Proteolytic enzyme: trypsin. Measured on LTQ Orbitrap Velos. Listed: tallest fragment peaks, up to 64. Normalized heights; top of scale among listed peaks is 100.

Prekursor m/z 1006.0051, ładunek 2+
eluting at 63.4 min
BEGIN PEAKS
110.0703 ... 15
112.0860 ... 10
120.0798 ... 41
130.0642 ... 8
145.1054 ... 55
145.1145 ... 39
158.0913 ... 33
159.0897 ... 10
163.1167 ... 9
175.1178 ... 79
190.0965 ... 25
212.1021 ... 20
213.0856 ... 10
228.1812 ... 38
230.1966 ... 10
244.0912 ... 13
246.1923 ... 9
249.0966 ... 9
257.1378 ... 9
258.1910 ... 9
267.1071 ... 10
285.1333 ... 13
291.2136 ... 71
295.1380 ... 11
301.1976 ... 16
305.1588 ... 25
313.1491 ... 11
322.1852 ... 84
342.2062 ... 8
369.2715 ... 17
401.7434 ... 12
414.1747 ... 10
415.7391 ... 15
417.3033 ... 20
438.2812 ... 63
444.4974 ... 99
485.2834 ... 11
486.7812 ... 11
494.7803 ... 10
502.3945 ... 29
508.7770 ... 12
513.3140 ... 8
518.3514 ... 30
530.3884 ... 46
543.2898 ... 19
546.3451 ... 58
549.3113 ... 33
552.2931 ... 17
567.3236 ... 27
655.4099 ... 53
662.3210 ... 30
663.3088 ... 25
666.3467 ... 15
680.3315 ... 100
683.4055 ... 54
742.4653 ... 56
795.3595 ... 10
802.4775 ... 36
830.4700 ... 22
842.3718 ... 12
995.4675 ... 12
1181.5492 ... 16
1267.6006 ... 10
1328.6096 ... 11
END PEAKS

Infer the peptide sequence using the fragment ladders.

Precursor m/z = 1006.0051, charge = 2+, neutral mass = 2009.996 Da.

The y series is read from the C-terminus and starts from water plus a proton (19.018):
y1 175.1178: +156.1000 = R
y2 322.1852: +147.0674 = F
y? 680.3315: +358.1463 = a gap, not read here
y? 795.3595: +115.0280 = D
y? 995.4675: +200.1080 = possibly L/I + S, or T + V
y? 1181.5492: +186.0817 = W
y? 1328.6096: +147.0604 = F
Remaining mass between the last y ion and MH+: 682.39 = a gap, not read here

The b ions, taken from the N-terminus, build up from a proton (1.007):
b1 417.3033: +416.2960 = K(+144.10) with the terminal +144.10
b2 546.3451: +129.0418 = E
b3 683.4055: +137.0604 = H
b4 830.4700: +147.0645 = F

Partial sequence: (itraq4)-K(itraq4)EHFW<200.1080>D<358.1463>FR.

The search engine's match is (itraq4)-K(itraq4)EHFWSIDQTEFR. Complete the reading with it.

- SI: calculated 200.116, observed 200.1080
- QTE: calculated 358.149, observed 358.1463
The whole peptide comes to 2010.020 Da, against 2009.996 measured.

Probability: 0.90
Peak identities:
110.0703 → immonium H
112.0860 → immonium R-17
120.0798 → immonium F
158.0913 → y1-17
159.0897 → immonium W
175.1178 → y1
244.0912 → int. DQ
249.0966 → int. EH-18
257.1378 → int. HF-28
267.1071 → int. EH
285.1333 → int. HF
305.1588 → y2-17
322.1852 → y2
414.1747 → int. EHF
417.3033 → b1
518.3514 → a2
543.2898 → b6-18^2
546.3451 → b2
552.2931 → b6^2
655.4099 → a3
662.3210 → y5-18
663.3088 → y5-17
666.3467 → b8^2
680.3315 → y5
683.4055 → b3
795.3595 → y6
802.4775 → a4
830.4700 → b4
995.4675 → y8
1181.5492 → y9
1328.6096 → y10